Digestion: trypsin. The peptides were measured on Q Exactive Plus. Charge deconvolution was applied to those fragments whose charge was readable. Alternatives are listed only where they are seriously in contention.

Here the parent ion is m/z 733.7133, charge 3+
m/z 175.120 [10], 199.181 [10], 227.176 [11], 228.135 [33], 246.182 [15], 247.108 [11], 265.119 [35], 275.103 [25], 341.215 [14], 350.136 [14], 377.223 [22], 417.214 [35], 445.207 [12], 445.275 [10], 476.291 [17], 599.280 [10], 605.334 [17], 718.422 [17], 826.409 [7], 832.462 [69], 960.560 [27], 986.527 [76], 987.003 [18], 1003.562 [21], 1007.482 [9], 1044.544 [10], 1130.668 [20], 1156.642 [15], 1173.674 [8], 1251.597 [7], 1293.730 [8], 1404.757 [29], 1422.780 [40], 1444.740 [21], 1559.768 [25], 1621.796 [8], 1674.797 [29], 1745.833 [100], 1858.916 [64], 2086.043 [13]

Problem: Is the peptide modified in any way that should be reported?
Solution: No.

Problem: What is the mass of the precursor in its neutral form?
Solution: That works out to 2198.118 Da: (m/z − 1.00728) × 3.

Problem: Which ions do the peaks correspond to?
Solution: 175.120 y1 +R | 1044.544 y8 | 1444.740 y12 | 1559.768 y13 +D | 1674.797 y14 +D | 1745.833 y15 +A | 1858.916 y16 +L | 2086.043 y18 +NL | 228.135 b2 +LN | 341.215 b3 +L

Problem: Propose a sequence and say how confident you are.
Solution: LNLLADDTLADRVDEIQER (secure, 99%)

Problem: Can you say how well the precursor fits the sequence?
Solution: Calculated m/z: 733.7132; error: +0.1 ppm.

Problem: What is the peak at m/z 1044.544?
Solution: The peak at m/z 1044.544 is the ion y8, which here means the last 8 residues (RVDEIQER), charge 1+.